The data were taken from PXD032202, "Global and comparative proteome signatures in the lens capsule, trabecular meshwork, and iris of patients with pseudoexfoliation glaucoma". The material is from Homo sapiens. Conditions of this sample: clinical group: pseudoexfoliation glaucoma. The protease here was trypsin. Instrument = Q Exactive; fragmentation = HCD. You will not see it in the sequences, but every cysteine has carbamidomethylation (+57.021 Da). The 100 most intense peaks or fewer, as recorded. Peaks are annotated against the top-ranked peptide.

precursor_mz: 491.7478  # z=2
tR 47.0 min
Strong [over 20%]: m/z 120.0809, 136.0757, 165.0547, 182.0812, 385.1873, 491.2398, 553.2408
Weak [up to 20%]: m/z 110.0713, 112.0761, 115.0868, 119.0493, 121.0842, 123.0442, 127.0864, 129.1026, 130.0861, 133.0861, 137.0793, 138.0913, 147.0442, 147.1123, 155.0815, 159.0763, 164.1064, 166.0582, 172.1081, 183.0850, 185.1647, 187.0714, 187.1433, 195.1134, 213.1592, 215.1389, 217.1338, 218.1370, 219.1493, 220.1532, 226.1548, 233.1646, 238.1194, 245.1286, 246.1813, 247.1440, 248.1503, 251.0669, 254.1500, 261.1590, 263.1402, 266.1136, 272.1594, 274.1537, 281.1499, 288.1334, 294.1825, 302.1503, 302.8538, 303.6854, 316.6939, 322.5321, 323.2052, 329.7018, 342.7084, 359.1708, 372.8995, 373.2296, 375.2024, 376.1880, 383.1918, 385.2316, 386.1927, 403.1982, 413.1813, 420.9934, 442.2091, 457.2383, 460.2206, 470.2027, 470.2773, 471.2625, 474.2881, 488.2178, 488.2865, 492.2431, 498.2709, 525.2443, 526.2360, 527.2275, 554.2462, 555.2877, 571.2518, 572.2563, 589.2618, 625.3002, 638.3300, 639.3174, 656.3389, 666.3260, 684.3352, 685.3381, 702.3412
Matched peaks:
y_1	182.0812
y_2	281.1499
b_2	187.0714
b_5	488.2178
b_6	589.2618
b_7	702.3412
y_2-H2O	263.1402
b_3-H2O	266.1136
b_4-H2O	413.1813
b_5-H2O	470.2027
b_6-H2O	571.2518
b_7-H2O	684.3352
a_2	159.0763
a_5	460.2206
int GP-CO	127.0864
int GP	155.0815
int LV-CO	185.1647
int TL-CO	187.1433
int LV	213.1592
int TL	215.1389
int PF-CO	217.1338
int PF	245.1286
int GTL-H2O	254.1500
int GTL	272.1594
int GPF	302.1503
int GPFG	359.1708
int PFGT	403.1982
immonium F	120.0809
immonium Y	136.0757
immonium F iso1	121.0842
immonium Y iso1	137.0793
y_1 iso1	183.0850
int PF-CO iso1	218.1370
b_6-H2O iso1	572.2563
b_7-H2O iso1	685.3381
Putative peptide: EGPFGTLVY
Confidence: 0.99
Chemical formula: C47H67N9O14; Precursor mass error: +0.3 ppm; Bonds covered: 5 of 8; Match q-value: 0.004; Organism: Homo sapiens; Peptide ends: one end was not made by the enzyme; Order taken from the database: E1-G2, P3-G5